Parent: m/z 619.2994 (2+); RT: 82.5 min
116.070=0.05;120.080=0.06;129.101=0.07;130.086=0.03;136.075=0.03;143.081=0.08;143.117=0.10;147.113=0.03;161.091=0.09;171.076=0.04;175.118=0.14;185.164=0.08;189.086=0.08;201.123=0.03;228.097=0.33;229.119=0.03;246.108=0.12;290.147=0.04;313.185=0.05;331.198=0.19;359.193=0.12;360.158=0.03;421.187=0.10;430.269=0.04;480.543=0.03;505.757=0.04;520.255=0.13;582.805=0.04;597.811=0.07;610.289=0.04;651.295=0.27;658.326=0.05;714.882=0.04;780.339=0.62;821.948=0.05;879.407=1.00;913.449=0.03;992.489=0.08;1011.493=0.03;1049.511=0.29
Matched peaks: 175.118 y1+; 290.147 y2+; 421.187 y3+; 520.255 y4+; 651.295 y5+; 780.339 y6+; 879.407 y7+; 992.489 y8+; 1049.511 y9+; 189.086 b2+; 246.108 b3+; 359.193 b4+; 171.076 b2-H2O+; 228.097 b3-H2O+; 161.091 a2+; 331.198 a4+; 610.289 precursor-H2O++; 201.123 internal VE-CO; 229.119 internal VE; 360.158 internal VEM
Candidate: STGIVEMVMDR - almost certain, 99%
Formula: C50H88N14O18S2
Theoretical neutral mass: 1236.5842 Da
Share of listed intensity explained: 79%
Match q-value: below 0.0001

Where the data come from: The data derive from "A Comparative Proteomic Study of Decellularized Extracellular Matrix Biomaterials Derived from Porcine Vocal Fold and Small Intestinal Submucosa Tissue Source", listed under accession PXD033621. Sample species: Sus scrofa. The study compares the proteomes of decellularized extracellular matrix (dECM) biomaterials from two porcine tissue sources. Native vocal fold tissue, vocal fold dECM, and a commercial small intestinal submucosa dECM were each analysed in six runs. Sample conditions: material: vocal fold; treatment: decellularized. Protease used: trypsin. Source instrument: Orbitrap Fusion.